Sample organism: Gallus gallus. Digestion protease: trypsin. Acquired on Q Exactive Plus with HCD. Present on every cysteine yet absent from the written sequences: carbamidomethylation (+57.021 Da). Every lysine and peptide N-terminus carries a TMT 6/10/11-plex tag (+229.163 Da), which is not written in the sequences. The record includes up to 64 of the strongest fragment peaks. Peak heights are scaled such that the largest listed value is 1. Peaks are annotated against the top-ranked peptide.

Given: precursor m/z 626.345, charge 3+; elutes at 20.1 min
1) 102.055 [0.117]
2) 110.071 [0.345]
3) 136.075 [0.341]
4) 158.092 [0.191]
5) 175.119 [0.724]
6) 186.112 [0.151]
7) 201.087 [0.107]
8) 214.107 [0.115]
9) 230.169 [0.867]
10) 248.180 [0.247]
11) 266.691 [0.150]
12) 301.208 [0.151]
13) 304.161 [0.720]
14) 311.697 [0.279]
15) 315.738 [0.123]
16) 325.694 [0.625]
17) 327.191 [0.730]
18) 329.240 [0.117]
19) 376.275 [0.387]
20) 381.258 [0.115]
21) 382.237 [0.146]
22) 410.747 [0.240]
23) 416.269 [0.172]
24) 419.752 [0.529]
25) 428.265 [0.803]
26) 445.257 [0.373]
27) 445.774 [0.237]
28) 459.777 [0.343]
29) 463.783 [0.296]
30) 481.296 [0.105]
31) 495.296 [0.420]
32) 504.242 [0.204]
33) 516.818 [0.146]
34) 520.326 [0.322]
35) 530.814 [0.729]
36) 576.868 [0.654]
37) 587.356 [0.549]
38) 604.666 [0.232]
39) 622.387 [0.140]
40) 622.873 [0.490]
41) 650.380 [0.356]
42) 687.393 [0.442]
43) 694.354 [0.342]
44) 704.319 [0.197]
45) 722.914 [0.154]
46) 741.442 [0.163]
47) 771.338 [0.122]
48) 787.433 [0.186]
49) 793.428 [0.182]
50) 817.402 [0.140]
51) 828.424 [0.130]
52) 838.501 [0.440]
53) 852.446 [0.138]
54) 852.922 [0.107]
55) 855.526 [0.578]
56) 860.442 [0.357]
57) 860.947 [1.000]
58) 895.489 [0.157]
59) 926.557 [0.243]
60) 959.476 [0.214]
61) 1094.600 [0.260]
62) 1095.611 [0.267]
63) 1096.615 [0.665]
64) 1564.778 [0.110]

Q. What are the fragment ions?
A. 230.169 (cleaved tag); 530.814 (b6++); 175.119 (y1+); 304.161 (y2+); 587.356 (b7++); 622.873 (b8++); 687.393 (b9++); 495.296 (b5++); 459.777 (b4++); 959.476 (y9+); 504.242 (y4+); 704.319 (y6+); 158.092 (y1-NH3+); 787.433 (b11++); 722.914 (b10++); 301.208 (b1+); 817.402 (y7+); 102.055 (Imm-E)

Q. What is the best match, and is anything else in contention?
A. AKMEAAIAEAEER, probability 0.99

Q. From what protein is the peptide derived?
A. Keratin, type II cytoskeletal cochleal (O93532), residues 352 to 364 (shared; other genes: 2).

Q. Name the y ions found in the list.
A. y1, y2, y4, y6, y7 and y9.

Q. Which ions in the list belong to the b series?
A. b1, b4, b5, b6, b7, b8, b9, b10 and b11.

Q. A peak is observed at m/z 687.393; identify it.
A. That peak, m/z 687.393, is b9++: the first 9 residues (AKMEAAIAE), charge 2+.